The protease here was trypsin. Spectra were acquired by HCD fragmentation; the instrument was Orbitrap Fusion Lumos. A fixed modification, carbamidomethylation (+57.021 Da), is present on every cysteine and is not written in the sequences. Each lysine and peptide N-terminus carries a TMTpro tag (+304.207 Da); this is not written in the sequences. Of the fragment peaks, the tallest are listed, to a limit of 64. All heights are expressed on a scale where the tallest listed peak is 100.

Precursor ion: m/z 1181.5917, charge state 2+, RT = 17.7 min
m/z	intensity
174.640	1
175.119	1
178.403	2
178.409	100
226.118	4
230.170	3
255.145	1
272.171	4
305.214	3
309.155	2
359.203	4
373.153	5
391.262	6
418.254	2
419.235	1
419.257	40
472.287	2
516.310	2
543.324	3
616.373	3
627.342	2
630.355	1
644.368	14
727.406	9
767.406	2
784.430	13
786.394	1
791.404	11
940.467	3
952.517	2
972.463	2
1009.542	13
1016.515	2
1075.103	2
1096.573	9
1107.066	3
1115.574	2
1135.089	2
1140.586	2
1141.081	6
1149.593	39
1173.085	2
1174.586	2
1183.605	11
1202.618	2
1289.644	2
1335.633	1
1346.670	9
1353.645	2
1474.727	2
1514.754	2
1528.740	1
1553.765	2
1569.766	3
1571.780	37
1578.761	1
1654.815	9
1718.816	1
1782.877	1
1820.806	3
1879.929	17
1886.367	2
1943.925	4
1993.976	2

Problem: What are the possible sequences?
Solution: NPQM[Oxidation]PQYSSPQPGSALSPR [confident, 99%]

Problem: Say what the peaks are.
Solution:
- 419.257: b1
- 1149.593: precursor-64(2+)
- 1571.780: y15
- 1879.929: y18-64
- 644.368: b3
- 1009.542: y10
- 784.430: y8
- 791.404: b4
- 1183.605: y12
- 727.406: b4-64
- 1654.815: y16-64
- 1096.573: y11
- 1346.670: y13
- 391.262: a1
- 373.153: int. PQM[Oxidation]
- 226.118: int. PQ
- 272.171: y2
- 1943.925: y18
- 359.203: y3
- 940.467: y18-64(2+)
- 543.324: y5
- 305.214: cleaved tag
- 616.373: a3
- 1514.754: b11-64
- 952.517: b6-64
- 472.287: y4
- 516.310: b2
- 1474.727: y14
- 1289.644: b9-64
- 972.463: y18(2+)
- 1553.765: y15-18
- 767.406: y8-17
- 1016.515: b6
- 1173.085: precursor-17(2+)
- 1353.645: b9
- 627.342: b3-17
- 1115.574: b7-64
- 1202.618: b8-64
- 1335.633: b9-18
- 1718.816: y16
- 1782.877: y17-64
- 1578.761: b11
- 786.394: y15(2+)
- 255.145: y2-17
- 175.119: y1
- 630.355: y6

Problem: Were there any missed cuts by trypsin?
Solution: None.

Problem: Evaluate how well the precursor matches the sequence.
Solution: Calculation gives m/z 1181.5927, hence an error of -0.8 ppm.

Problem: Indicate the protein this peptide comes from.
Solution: AT-rich interactive domain-containing protein 1A (ARID1A, O14497), residues 756 to 774.

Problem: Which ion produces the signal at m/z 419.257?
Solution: The ion b1 gives the peak at m/z 419.257; it corresponds to the first residue (N), charge 1+.